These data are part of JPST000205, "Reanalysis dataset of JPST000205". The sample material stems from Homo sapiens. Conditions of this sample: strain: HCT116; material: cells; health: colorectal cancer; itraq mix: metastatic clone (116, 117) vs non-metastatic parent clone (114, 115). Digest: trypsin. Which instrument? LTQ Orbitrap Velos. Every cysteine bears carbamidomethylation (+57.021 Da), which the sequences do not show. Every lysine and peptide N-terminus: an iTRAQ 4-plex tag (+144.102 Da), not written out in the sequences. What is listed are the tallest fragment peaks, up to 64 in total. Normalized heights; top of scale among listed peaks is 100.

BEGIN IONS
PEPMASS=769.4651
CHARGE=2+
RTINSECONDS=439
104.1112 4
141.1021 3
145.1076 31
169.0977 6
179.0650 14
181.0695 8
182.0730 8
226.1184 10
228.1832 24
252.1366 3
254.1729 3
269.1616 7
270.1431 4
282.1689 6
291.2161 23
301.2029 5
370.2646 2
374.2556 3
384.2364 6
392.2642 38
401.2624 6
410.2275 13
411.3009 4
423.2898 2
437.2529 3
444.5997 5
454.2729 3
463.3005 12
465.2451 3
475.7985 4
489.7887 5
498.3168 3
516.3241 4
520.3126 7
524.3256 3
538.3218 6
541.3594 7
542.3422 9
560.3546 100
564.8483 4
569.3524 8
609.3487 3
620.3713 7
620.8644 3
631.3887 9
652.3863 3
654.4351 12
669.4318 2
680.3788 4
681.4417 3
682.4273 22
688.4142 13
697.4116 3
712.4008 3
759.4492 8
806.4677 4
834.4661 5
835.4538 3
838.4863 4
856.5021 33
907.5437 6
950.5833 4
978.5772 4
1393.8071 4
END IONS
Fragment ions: PA-CO internal (141.1021); cleaved tag (145.1076); PA internal (169.0977); PAG internal (226.1184); PAT-H2O internal (252.1366); a1 (254.1729); PAT internal (270.1431); b1 (282.1689); y1 (291.2161); KP internal (370.2646); y2-H2O (374.2556); y2 (392.2642); QK internal (401.2624); b2 (410.2275); b6++ (454.2729); y3 (463.3005); PAGAPA internal (465.2451); b7++ (489.7887); QKP internal (498.3168); b8++ (538.3218); y4-H2O (542.3422); y4 (560.3546); y9++ (564.8483); QKPA internal (569.3524); y10-NH3++ (620.3713); y10-NH3++ M+1 (620.8644); y5 (631.3887); a3 (654.4351); b3 (682.4273); y6 (688.4142); y7 (759.4492); y8-H2O (838.4863); y8 (856.5021); b6 (907.5437); a7 (950.5833); b7 (978.5772)
Top candidate: HQKPAGAPATK (very strong)
PTMs: only the fixed ones; Elemental formula: C60[13C]9H116N19[15N]3O17; Calculated mass: 1536.9102 Da; Error: +3.6 ppm; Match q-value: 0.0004; Source protein: Signal recognition particle subunit SRP72 (SRP72, O76094); Species: Homo sapiens; Residues the ladder does not order: none